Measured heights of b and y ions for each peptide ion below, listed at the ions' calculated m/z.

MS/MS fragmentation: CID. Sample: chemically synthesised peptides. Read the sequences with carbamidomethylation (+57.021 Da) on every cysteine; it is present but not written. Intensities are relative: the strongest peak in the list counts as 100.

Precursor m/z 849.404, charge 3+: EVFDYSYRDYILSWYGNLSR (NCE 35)
245.143 1 y4++
262.151 5 y2
355.185 2 y6++
375.235 4 y3
376.187 2 b3
448.225 4 y7++
489.278 12 y4
491.214 4 b4
491.741 4 y8++
530.740 1 b8++
546.299 80 y5
548.283 14 y9++
588.254 2 b9++
604.825 4 y10++
654.277 3 b5
669.786 14 b10++
686.356 2 y11++
709.363 100 y6
726.328 35 b11++
741.309 2 b6
743.870 2 y12++
821.920 6 y13++
826.386 29 b13++
895.442 39 y7
903.452 4 y14++
904.372 2 b7
919.425 9 b14++
946.968 10 y15++
982.474 60 y8
1029.468 12 b16++
1060.473 4 b8
1086.013 12 y17++
1086.489 12 b17++
1095.558 25 y9
1175.500 2 b9
1208.642 5 y10
1209.082 5 y19++
1338.564 9 b10
1371.706 1 y11
1451.648 11 b11
1486.733 1 y12
1564.732 5 b12
1642.834 1 y13
1651.764 3 b13
1837.843 1 b14

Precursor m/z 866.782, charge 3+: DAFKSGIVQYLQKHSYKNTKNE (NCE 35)
262.103 2 y2
275.137 1 b5++
303.148 1 y5++
334.140 3 b3
360.190 1 b7++
367.196 1 y6++
390.198 2 y3
409.724 1 b8++
462.235 2 b4
491.246 3 y4
492.243 1 y8++
549.267 5 b5
555.285 1 b10++
560.773 5 y9++
605.289 5 y5
606.288 3 b6
611.827 1 b11++
624.820 2 y10++
688.849 2 y11++
719.372 5 b7
733.384 6 y6
739.904 1 b13++
745.392 4 y12++
808.433 5 b14++
818.441 17 b8
826.923 5 y13++
851.949 9 b15++
890.952 2 y14++
896.447 7 y7
933.481 5 b16++
940.487 18 y15++
946.499 4 b9
983.479 12 y8
997.029 5 y16++
997.528 15 b17++
1025.539 33 y17++
1054.550 4 b18++
1069.055 100 y18++
1105.074 6 b19++
1109.563 4 b10
1120.538 15 y9
1133.103 22 y19++
1169.121 16 b20++
1206.637 5 y20++
1222.647 3 b11
1226.143 1 b21++
1248.633 4 y10
1350.705 3 b12
1376.692 1 y11
1478.800 4 b13
1489.776 1 y12
1615.859 1 b14
1652.839 1 y13
1702.891 1 b15
1780.898 1 y14
1865.954 1 b16

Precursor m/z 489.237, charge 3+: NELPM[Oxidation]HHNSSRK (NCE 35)
147.113 1 y1
152.111 2 y2++
244.093 22 b2
296.164 1 y5++
303.214 2 y2
357.177 21 b3
364.694 2 y6++
438.195 3 b7++
477.278 50 y4
506.741 12 y8++
555.267 100 y9++
582.249 8 b10++
591.321 6 y5
611.809 69 y10++
660.299 3 b11++
738.324 1 b6
865.439 2 y7

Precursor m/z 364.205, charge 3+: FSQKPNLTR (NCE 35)
175.119 1 y1
195.129 1 y3++
235.108 17 b2
246.134 1 b4++
276.167 2 y2
294.661 1 b5++
300.677 2 y5++
351.682 1 b6++
389.251 1 y3
408.224 1 b7++
428.754 47 y7++
458.748 1 b8++
472.270 100 y8++
491.261 1 b4
503.294 1 y4
588.314 1 b5
600.346 7 y5
702.357 1 b6
728.441 1 y6
815.441 1 b7

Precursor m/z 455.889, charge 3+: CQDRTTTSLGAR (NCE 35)
152.092 1 y3++
175.119 16 y1
208.634 4 y4++
246.156 8 y2
252.150 10 y5++
280.616 5 b4++
289.096 12 b2
302.674 9 y6++
303.178 100 y3
331.140 9 b5++
353.198 2 y7++
381.664 45 b6++
403.722 27 y8++
404.123 27 b3
416.262 61 y4
432.187 54 b7++
475.703 13 b8++
481.773 15 y9++
503.294 88 y5
532.245 11 b9++
539.286 71 y10++
560.225 10 b4
560.756 10 b10++
603.315 19 y11++
604.341 68 y6
661.272 6 b5
705.389 5 y7
762.320 15 b6
806.437 1 y8
863.368 6 b7
950.400 5 b8

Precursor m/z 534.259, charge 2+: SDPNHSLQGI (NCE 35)
189.123 13 y2
203.066 4 b2
276.114 1 b5++
300.119 4 b3
317.182 8 y3
376.172 1 b7++
384.704 2 y7++
414.162 1 b4
430.266 1 y4
433.230 100 y8++
440.201 38 b8++
468.712 23 b9++
490.743 3 y9++
517.298 7 y5
551.221 4 b5
638.253 2 b6
654.357 1 y6
751.337 23 b7
768.400 1 y7
865.453 12 y8
879.396 51 b8
936.417 6 b9
980.480 1 y9

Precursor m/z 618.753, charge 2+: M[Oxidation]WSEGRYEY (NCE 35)
182.081 4 y1
311.124 2 y2
334.122 40 b2
344.158 1 y5++
382.163 1 b6++
421.154 9 b3
452.196 1 y7++
463.695 6 b7++
474.187 4 y3
528.216 100 b8++
545.235 2 y8++
550.197 7 b4
607.218 1 b5
630.288 3 y4
687.310 29 y5
763.319 10 b6
816.352 26 y6
903.384 75 y7
926.383 9 b7
1055.425 15 b8
1089.464 3 y8

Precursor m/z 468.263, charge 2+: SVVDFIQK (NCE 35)
147.113 2 y1
187.108 26 b2
268.166 1 y4++
275.171 3 y2
286.176 8 b3
375.213 10 y6++
388.255 4 y3
401.203 2 b4
424.747 1 y7++
535.324 5 y4
548.271 2 b5
650.351 25 y5
661.356 3 b6
749.419 100 y6
789.414 3 b7
848.488 1 y7

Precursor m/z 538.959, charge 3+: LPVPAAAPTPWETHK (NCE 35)
193.113 1 y3++
211.144 7 b2
284.172 2 y2
310.213 10 b3
385.219 2 y3
399.201 11 y6++
407.265 2 b4
449.725 2 y7++
478.302 1 b5
498.251 6 y8++
514.262 3 y4
549.340 4 b6
569.288 2 y10++
604.807 6 y11++
620.377 8 b7
653.333 100 y12++
700.341 6 y5
702.867 12 y13++
717.429 5 b8
734.883 2 b14++
751.394 10 y14++
797.394 9 y6
818.477 7 b9
898.442 1 y7
915.530 1 b10
995.495 6 y8
1066.532 1 y9
1101.609 1 b11
1137.569 1 y10
1208.606 1 y11
1305.659 1 y12
1331.699 1 b13

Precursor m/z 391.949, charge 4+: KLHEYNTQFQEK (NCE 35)
127.087 1 b3+++
138.581 1 y2++
147.113 5 y1
170.101 1 b4+++
190.126 1 b3++
202.611 1 y3++
224.455 1 b5+++
242.186 1 b2
262.470 1 b6+++
276.145 19 y4++
276.155 19 y2
296.152 4 b7+++
336.179 1 b5++
338.838 54 b8+++
340.174 3 y5++
379.245 15 b3
404.214 23 y3
430.547 7 b10+++
441.870 1 y10+++
443.725 31 b7++
447.719 1 y7++
473.561 4 b11+++
479.565 3 y11+++
507.754 38 b8++
508.288 30 b4
529.251 1 y8++
551.282 100 y4
581.288 3 b9++
593.772 1 y9++
645.317 1 b10++
662.302 2 y10++
671.351 1 b5
679.341 1 y5
709.839 1 b11++
718.844 1 y11++
785.394 1 b6
886.442 1 b7

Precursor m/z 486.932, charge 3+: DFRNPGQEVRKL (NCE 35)
208.653 1 y3++
210.106 1 b3++
258.187 14 y4++
260.197 3 y2
263.103 5 b2
267.127 2 b4++
315.653 3 b5++
322.708 9 y5++
344.164 35 b6++
386.737 8 y6++
408.193 23 b7++
415.248 4 y7++
416.298 24 y3
419.204 10 b3
463.775 37 y8++
472.715 26 b8++
515.366 53 y4
520.796 7 y9++
533.247 61 b4
598.847 61 y10++
600.299 16 b10++
630.299 1 b5
644.409 100 y5
664.347 61 b11++
672.381 5 y11++
687.321 31 b6
772.468 39 y6
815.379 10 b7
829.489 7 y7
926.542 1 y8
944.422 6 b8
1043.490 1 b9